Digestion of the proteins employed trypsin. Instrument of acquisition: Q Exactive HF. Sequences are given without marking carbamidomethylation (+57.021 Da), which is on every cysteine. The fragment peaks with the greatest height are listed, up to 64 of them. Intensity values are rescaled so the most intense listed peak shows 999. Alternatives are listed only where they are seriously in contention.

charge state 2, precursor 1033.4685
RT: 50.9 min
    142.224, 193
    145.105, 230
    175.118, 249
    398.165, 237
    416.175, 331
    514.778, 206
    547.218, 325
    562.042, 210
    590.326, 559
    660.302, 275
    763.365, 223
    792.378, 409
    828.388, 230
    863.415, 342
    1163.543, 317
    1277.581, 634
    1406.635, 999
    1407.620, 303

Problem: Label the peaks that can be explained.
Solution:
y13: 1406.635
y12: 1277.581
y5: 590.326
y7: 792.378
y8: 863.415
b4: 416.175
b5: 547.218
y10: 1163.543
b6: 660.302
y1: 175.118
b4-H2O: 398.165

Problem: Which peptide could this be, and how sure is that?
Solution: TGQEMIEGGHYASDNVTTR, 99%

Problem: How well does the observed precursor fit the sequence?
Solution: That is an error of +2.6 ppm, since the calculated m/z is 1033.4658.

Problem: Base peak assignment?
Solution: m/z 1406.635 represents y13, namely the last 13 residues (EGGHYASDNVTTR), charge 1+.

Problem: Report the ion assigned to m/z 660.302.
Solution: m/z 660.302, ion b6, the first 6 residues (TGQEMI), charge 1+.